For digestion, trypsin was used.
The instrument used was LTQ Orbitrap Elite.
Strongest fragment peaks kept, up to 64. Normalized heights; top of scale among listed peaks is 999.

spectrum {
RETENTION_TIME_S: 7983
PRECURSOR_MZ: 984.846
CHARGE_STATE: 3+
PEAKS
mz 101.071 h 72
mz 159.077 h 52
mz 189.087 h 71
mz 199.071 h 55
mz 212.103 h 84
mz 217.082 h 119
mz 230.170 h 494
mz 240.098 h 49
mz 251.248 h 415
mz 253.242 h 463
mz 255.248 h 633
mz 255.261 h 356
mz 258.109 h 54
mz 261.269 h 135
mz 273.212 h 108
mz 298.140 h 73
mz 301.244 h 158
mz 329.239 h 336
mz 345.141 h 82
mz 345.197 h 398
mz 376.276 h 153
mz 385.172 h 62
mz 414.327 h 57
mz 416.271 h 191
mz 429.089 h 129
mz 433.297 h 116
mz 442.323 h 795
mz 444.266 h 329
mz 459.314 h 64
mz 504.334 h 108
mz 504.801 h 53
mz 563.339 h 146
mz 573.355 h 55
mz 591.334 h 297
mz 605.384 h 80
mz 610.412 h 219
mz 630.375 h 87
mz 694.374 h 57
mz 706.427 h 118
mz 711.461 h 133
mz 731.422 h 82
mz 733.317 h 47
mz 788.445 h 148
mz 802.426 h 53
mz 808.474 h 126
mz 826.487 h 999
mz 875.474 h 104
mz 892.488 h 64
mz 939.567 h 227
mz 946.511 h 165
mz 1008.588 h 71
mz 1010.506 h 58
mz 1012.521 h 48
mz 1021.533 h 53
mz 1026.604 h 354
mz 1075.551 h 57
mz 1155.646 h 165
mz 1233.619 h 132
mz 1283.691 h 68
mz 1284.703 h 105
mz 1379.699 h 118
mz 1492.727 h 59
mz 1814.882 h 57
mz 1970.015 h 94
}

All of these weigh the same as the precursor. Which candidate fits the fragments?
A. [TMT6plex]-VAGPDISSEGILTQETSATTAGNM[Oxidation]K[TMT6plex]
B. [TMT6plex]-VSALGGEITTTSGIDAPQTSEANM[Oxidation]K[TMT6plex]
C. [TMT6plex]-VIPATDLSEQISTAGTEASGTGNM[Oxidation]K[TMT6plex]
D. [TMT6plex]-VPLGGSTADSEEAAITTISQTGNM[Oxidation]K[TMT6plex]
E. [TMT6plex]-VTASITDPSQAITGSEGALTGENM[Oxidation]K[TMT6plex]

Selected: C, [TMT6plex]-VIPATDLSEQISTAGTEASGTGNM[Oxidation]K[TMT6plex]. The number of matched b and y ions is 3 for A, 4 for B, 12 for C, 4 for D and 2 for E.

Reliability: 99%
Fragment assignments: 101.07 = Imm-Q, 230.17 = intact tag, 301.24 = a1, 329.24 = b1, 345.14 = internal SEQ, 376.28 = y1, 385.17 = internal PATD, 414.33 = a2, 442.32 = b2, 459.31 = y2-CH4SO, 573.36 = y3-CH4SO, 610.41 = b4, 630.38 = y4-CH4SO, 694.37 = y4, 711.46 = b5, 731.42 = y5-CH4SO, 788.45 = y6-CH4SO, 808.47 = b6-H2O, 826.49 = b6, 875.47 = y7-CH4SO, 939.57 = b7, 946.51 = y8-CH4SO, 1008.59 = b8-H2O, 1010.51 = y8, 1026.60 = b8, 1075.55 = y9-CH4SO, 1155.65 = b9, 1233.62 = y11-CH4SO, 1283.69 = b10, 1284.70 = b10+i